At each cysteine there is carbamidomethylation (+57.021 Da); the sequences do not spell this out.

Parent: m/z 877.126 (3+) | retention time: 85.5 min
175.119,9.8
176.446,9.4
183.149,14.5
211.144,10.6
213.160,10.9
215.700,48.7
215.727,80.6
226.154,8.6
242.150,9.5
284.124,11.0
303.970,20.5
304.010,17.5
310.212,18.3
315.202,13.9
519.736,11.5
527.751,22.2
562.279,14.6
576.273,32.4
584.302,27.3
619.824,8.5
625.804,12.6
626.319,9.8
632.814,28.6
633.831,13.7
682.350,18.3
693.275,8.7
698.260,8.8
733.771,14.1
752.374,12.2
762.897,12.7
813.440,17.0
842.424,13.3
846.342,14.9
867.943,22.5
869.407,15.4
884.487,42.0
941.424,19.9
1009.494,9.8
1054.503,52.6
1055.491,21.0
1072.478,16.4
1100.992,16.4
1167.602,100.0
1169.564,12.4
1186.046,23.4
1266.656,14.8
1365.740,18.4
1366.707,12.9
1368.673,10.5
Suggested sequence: LPGDHSYVGQPLVVPADPQLEIER
Posterior probability: 0.90
Could also be: nothing close
Modified residues: none | Calculated mass: 2628.3548 Da | From protein: Family with sequence similarity 171 member A1 (FAM171A1, F1MJA5) | Precursor neutral mass: 2628.356 Da | Residues the ladder does not order: L1-P2, G3-V8, G9-Q10, P15-D17, P18-E23
Ion assignments: y1 175.119, y7 884.487, y10 1167.602, y10++ 584.302, y11 1266.656, y11++ 633.831, y12 1365.740, b2 211.144, b8 869.407, b10 1054.503, b10++ 527.751, b11++ 576.273, b12++ 632.814, b13++ 682.350, a2 183.149, internal-LV 213.160, internal-QL 242.150, internal-PAD 284.124, internal-PLV 310.212

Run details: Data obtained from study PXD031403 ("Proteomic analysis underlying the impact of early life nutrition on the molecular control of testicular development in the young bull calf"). Species sampled: Bos taurus. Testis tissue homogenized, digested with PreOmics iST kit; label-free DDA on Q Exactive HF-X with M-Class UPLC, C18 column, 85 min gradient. Recorded for this sample: material: testes parenchyma. Digest: trypsin. Fragment ions were generated by HCD.